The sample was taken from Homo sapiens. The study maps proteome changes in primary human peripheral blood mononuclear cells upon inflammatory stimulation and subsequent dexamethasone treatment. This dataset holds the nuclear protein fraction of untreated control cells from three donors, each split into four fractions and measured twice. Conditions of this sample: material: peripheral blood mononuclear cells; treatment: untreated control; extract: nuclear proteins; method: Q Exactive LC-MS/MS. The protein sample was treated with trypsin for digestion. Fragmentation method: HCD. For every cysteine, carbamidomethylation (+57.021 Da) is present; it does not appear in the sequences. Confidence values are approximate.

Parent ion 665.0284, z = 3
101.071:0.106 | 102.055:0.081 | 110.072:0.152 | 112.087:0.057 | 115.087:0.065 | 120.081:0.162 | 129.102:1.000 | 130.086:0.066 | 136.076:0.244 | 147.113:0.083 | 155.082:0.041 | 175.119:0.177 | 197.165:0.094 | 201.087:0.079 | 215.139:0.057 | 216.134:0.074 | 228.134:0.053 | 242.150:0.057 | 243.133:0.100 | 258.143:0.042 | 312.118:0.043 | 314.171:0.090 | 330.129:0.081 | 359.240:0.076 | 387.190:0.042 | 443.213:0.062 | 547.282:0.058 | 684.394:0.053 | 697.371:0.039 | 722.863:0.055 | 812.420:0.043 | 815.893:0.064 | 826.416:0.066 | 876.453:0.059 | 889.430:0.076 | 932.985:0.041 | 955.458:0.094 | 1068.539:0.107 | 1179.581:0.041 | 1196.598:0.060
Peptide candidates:
  KLEAELLQIEERHQEK - almost certain
Modifications: none
Theoretical neutral mass: 1992.0640 Da
Precursor mass error: -0.3 ppm
Explained intensity: 61%
Observed mass: 1992.063 Da
Order taken from the database: E3-L6, R12-E15
Fragment annotation: {"101.07": "immonium Q", "102.06": "immonium E", "110.07": "immonium H", "112.09": "immonium R-NH3", "129.10": "y1-H2O", "130.09": "y1-NH3", "147.11": "y1", "258.14": "y2-H2O", "312.12": "int(EAE-H2O)", "314.17": "int(LEA)", "330.13": "int(EAE)", "387.19": "y3-NH3", "443.21": "int(LEAE)", "684.39": "b6", "697.37": "y5", "826.42": "y6", "876.45": "y14^2+", "932.99": "y15^2+", "955.46": "y7", "1068.54": "y8", "1179.58": "y9-NH3", "1196.60": "y9"}